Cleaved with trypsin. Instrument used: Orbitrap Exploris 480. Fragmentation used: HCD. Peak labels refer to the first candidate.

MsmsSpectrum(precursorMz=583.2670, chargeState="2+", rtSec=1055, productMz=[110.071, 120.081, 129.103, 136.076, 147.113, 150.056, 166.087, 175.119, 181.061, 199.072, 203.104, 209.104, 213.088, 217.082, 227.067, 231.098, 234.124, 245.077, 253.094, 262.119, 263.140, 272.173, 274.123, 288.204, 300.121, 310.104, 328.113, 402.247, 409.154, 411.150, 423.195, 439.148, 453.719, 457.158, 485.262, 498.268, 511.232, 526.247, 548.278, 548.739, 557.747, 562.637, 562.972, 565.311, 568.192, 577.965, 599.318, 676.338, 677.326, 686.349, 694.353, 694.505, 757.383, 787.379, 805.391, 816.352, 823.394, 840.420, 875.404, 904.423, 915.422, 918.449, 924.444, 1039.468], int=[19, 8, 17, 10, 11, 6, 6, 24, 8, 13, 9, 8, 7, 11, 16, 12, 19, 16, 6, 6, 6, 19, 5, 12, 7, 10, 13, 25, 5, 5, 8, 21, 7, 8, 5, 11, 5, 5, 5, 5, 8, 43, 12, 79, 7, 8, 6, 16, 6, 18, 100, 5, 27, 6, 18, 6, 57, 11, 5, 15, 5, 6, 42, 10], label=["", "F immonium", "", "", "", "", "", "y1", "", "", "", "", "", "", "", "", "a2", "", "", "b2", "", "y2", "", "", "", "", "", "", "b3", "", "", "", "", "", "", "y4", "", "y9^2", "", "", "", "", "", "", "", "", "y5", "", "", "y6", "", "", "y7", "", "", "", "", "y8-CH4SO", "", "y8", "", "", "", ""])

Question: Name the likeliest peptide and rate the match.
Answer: NFM[+15.9949]ASTPEPR
Confidence in the match: confident

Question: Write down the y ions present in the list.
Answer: y1, y2, y4, y5, y6, y7, y8 and y9.

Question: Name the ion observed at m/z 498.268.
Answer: Ion y4 is the peak at m/z 498.268: the last 4 residues (PEPR), charge 1+.